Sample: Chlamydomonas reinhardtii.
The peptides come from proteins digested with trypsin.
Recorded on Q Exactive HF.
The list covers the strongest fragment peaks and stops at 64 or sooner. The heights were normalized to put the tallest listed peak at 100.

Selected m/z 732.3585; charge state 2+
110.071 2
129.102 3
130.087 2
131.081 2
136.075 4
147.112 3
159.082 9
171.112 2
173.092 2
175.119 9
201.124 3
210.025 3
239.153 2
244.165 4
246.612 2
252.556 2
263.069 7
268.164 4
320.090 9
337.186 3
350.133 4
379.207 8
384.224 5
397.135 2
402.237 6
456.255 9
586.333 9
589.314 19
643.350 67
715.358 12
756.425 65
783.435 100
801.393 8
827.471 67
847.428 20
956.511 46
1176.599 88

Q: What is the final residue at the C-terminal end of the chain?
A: Arginine (R).

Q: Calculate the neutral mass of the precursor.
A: 1462.702 Da, obtained as 2 × (m/z − 1.00728).

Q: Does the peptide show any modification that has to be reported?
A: No reportable modification.

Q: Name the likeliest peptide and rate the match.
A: SAEGYEAIGGGSPLR
Match confidence: high, 99%
Next best: none in contention

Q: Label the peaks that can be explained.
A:
131.081,a2
136.075,Imm-Y
171.112,internal IG
175.119,y1
350.133,internal EGY
586.333,y6
643.350,y7
756.425,y8
827.471,y9
956.511,y10
1176.599,y12

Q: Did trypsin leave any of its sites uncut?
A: No, none.

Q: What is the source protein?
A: Ferrochelatase (CHLRE_07g339750v5, A0A2K3DKI3), residues 143 to 157.

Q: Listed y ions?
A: y1, y6, y7, y8, y9, y10 and y12.